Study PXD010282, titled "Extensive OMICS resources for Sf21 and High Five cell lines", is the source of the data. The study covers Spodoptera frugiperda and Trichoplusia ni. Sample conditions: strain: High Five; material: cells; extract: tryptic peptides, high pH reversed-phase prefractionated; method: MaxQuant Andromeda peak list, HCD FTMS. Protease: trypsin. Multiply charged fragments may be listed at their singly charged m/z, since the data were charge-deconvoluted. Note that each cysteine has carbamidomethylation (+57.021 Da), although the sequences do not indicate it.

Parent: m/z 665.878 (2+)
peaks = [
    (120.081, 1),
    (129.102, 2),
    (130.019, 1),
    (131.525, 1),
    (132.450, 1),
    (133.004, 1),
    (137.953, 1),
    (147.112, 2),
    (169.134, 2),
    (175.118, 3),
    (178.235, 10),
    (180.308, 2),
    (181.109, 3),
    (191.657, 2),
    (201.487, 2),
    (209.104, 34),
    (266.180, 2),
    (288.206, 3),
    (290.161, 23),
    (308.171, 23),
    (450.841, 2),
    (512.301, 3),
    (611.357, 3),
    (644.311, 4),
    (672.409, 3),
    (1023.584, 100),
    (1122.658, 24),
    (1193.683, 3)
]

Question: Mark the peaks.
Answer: 175.118 -> y1 | 181.109 -> a2 | 209.104 -> b2 | 288.206 -> y2 | 290.161 -> b3-H2O | 308.171 -> b3 | 512.301 -> y9++ | 611.357 -> y5 | 1023.584 -> y9 | 1122.658 -> y10 | 1193.683 -> y11

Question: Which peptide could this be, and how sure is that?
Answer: HAVPTTLPPELR 0.99

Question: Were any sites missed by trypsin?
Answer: Count: 0.

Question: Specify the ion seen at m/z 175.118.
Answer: The peak at m/z 175.118 is y1: the last residue (R), charge 1+.